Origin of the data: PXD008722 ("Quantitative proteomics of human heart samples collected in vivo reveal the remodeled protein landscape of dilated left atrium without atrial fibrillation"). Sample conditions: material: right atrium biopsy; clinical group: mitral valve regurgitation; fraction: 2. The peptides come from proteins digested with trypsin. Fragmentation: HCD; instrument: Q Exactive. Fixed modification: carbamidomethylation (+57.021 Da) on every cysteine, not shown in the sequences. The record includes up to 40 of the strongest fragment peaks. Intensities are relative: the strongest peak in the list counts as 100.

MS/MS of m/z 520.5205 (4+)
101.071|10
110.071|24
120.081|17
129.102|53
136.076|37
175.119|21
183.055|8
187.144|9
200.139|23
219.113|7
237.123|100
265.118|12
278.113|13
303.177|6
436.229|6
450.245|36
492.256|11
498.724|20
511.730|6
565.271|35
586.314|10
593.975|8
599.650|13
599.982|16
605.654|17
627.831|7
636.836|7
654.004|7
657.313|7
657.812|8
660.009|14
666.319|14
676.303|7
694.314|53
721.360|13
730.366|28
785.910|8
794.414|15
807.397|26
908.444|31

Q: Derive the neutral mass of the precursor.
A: Computed: 2078.053 Da. Method: (m/z − 1.00728) × 4.

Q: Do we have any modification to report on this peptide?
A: None.

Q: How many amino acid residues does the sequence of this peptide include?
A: Its length is 17 residues.

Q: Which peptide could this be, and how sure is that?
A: TYNLKKGQTHTLEDFQR
Confidence in the match: confident

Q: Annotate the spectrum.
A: y1 = 175.119 | y2 = 303.177 | y3 = 450.245 | y4 = 565.271 | y5 = 694.314 | y6 = 807.397 | y7 = 908.444 | y11(2+) = 666.319 | y12(2+) = 730.366 | y13(2+) = 794.414 | y15(3+) = 605.654 | y16(3+) = 660.009 | b2 = 265.118 | b10(2+) = 586.314 | b11(2+) = 636.836 | y5-H2O = 676.303 | y11-H2O(2+) = 657.313 | y11-NH3(2+) = 657.812 | y12-H2O(2+) = 721.360 | b11-H2O(2+) = 627.831 | a2 = 237.123 | int YN = 278.113 | immonium Q = 101.071 | immonium H = 110.071 | immonium F = 120.081 | immonium Y = 136.076

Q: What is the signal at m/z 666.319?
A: At m/z 666.319: y11(2+), corresponding to the last 11 residues (GQTHTLEDFQR), charge 2+.